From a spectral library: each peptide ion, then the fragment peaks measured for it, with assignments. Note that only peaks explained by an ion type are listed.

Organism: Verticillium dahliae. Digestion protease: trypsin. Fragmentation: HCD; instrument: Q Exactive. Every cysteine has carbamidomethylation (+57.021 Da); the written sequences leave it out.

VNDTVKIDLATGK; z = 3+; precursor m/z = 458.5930
129.102 100 y1-H2O
130.086 27 y1-NH3
147.112 36 y1
186.124 32 a2
204.134 80 y2
305.182 63 y3
376.219 29 y4
604.332 48 y6
637.850 43 y12^2+
717.413 84 y7
827.491 36 y8-H2O
845.511 82 y8
Probability correct: 99%